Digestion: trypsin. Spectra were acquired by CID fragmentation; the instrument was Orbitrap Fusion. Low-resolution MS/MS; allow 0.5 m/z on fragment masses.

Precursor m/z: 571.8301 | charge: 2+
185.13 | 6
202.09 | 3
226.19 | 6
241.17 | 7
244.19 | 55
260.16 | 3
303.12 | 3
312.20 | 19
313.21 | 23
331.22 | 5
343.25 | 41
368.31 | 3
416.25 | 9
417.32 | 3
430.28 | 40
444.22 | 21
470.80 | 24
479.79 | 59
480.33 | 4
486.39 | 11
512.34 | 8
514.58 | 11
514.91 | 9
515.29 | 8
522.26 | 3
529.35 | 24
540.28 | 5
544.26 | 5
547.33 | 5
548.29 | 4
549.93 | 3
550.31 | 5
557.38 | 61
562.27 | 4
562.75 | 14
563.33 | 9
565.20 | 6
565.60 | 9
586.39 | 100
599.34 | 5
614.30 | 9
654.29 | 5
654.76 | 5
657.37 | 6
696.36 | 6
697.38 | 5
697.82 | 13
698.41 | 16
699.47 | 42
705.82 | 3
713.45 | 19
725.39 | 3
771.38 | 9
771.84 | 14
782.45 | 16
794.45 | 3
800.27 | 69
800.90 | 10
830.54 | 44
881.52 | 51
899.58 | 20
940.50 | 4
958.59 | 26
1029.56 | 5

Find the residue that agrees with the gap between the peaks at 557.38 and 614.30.
A residue mass of 57.02, that of glycine (G), matches the observed gap of 56.92.

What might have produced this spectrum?
IAQMIGVSVPK
Confidence: high

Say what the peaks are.
185.13  b2
226.19  y2-H2O
244.19  y2
313.21  b3
343.25  y3
416.25  a4
430.28  y4
444.22  b4
470.80  y9-H2O++
479.79  y9++
512.34  y5-NH3
515.29  y10++
529.35  y5
540.28  b5-NH3
557.38  b5
562.75  prec-H2O++
586.39  y6
614.30  b6
696.36  b7-NH3
699.47  y7
713.45  b7
782.45  b8-H2O
830.54  y8
881.52  b9-H2O
899.58  b9
940.50  y9-H2O
958.59  y9
1029.56  y10

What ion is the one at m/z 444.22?
Assignment for m/z 444.22: b4, i.e. the first 4 residues (IAQM), charge 1+.

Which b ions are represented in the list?
b2, b3, b4, b5, b6, b7 and b9.